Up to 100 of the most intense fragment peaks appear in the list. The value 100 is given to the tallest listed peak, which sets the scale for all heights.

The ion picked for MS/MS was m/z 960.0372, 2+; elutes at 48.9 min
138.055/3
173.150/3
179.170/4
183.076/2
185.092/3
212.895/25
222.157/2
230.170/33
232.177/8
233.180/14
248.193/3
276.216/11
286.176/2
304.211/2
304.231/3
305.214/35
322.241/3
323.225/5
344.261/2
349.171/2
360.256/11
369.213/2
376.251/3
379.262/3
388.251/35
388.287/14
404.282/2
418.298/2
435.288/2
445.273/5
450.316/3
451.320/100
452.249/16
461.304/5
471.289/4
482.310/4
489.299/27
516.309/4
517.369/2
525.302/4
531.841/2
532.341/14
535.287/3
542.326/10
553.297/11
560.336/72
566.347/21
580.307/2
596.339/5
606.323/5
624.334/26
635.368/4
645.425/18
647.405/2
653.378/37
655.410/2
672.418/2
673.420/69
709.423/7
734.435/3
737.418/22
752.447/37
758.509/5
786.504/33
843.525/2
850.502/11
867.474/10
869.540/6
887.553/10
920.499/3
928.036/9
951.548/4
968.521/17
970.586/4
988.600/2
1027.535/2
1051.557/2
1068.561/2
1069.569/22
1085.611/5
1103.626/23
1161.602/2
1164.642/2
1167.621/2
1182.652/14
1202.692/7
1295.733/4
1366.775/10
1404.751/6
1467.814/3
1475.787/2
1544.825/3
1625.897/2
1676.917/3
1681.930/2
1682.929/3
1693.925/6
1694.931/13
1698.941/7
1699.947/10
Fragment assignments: 451.32 (y1) | 566.35 (y2) | 653.38 (y3) | 752.45 (y4) | 867.47 (y5) | 968.52 (y6) | 1069.57 (y7) | 535.29 (y7^2) | 1182.65 (y8) | 1295.73 (y9) | 1366.78 (y10) | 1467.81 (y11) | 452.25 (b1) | 553.30 (b2) | 624.33 (b3) | 737.42 (b4) | 850.50 (b5) | 951.55 (b6) | 1167.62 (b8) | 635.37 (y3-H2O) | 734.44 (y4-H2O) | 1051.56 (y7-H2O) | 1164.64 (y8-H2O) | 489.30 (b2-CH4SO) | 560.34 (b3-CH4SO) | 606.32 (b3-H2O) | 673.42 (b4-CH4SO) | 786.50 (b5-CH4SO) | 887.55 (b6-CH4SO) | 988.60 (b7-CH4SO) | 1103.63 (b8-CH4SO) | 1202.69 (b9-CH4SO) | 1404.75 (b11-CH4SO) | 525.30 (a2) | 596.34 (a3) | 709.42 (a4) | 928.04 (prec-CH4SO^2) | 286.18 (internal TAI) | 305.21 (cleaved tag)
Candidates, best first:
* (+304.21)-M(+15.99)TAILTTDVSDK(+304.21) (very high)
Modified residues: a TMTpro tag on the N-terminus, oxidation on M1 and a TMTpro tag on K12
Calculated monoisotopic mass: 1918.0578 Da
Mass error: +1.1 ppm
Cleavages seen: 11 of 11
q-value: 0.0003
Precursor neutral mass: 1918.060 Da
Residues the ladder does not order: none

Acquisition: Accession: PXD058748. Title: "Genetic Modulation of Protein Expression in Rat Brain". The sample was sourced from Rattus norvegicus. Recorded for this sample: material: whole brain. The peptides result from digestion with trypsin. Instrument: Orbitrap Fusion (fragmentation by HCD).